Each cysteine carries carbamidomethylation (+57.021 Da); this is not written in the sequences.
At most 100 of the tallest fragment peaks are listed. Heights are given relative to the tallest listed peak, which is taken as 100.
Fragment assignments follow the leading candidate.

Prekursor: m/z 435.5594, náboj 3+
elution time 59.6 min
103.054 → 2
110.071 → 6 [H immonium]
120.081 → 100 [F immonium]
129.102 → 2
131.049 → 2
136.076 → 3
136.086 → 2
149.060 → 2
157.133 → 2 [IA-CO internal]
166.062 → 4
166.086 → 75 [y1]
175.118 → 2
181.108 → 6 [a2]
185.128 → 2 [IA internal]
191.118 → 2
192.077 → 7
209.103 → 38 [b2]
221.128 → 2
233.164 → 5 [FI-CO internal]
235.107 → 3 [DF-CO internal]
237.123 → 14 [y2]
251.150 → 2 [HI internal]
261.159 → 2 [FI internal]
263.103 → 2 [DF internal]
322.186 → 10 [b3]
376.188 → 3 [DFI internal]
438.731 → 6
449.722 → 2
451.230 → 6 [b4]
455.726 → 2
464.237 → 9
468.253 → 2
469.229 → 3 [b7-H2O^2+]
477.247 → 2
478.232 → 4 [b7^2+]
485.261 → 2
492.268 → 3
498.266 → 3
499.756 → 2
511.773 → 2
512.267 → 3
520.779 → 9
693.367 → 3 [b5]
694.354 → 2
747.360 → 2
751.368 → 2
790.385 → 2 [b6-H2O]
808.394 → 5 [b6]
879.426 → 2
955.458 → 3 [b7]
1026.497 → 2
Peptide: AHIEK(+114.04)DFIAF
Confidence: firm
Precursor mass error: +0.2 ppm
Bonds covered: 8 of 9
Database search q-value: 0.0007
Taxon: Mus musculus
Measured neutral mass: 1303.656 Da
Termini: one end was not made by the enzyme

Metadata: The sample originates from Mus musculus. Urea lysis, DTT reduction, iodoacetamide alkylation, trypsin digestion, C18 desalting, K-ε-GG antibody enrichment (PTMScan); nanoLC on 30 cm C18 column, Q Exactive Plus data-dependent top 10, positive mode. The digest was prepared with trypsin. Dissociation method: HCD.